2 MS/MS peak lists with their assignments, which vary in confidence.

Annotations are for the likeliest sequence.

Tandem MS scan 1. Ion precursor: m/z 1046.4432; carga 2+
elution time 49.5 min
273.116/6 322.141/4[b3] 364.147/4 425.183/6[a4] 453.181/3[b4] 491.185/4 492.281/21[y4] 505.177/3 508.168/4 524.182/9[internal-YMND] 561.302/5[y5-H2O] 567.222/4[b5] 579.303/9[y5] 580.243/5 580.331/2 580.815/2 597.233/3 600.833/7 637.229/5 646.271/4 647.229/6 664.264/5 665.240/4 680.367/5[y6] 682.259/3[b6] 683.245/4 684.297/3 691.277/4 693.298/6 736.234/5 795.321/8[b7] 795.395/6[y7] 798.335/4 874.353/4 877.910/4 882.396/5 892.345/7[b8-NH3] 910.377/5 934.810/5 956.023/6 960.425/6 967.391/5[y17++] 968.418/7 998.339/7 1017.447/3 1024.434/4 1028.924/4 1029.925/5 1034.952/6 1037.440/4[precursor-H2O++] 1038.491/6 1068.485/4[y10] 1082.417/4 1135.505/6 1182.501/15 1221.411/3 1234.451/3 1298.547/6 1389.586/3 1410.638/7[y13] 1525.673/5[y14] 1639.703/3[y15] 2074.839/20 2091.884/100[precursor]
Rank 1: SAYMNDLNN(+0.98)GTDDTSPTFK
Chance of being right: 0.65
Also possible: SAYMNDLN(+0.98)NGTDDTSPTFK 0.35
The site of the modification is ambiguous.

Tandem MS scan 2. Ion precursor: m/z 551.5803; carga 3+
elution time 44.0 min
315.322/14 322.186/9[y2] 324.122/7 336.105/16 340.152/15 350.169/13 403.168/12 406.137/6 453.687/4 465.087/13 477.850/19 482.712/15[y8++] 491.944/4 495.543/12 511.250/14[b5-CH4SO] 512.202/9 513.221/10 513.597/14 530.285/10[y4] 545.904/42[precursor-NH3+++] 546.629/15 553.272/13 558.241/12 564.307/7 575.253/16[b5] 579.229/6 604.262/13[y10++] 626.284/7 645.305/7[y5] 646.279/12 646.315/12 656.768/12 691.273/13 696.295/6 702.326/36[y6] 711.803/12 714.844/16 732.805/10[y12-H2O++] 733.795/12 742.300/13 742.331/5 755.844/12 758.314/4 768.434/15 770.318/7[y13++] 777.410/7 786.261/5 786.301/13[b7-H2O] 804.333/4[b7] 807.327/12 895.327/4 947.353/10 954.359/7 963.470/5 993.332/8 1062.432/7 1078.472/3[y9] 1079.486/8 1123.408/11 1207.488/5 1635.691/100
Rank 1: IGQM(+15.99)ENN(+0.98)FGDAHFR
Chance of being right: 0.55
Also possible: IGQM(+15.99)EN(+0.98)NFGDAHFR 0.35
The site of the modification is ambiguous.

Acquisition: The sample material stems from Flavobacterium johnsoniae. Conditions of this sample: medium: CYE medium. Protease for the digest: trypsin. The instrument was timsTOF Pro.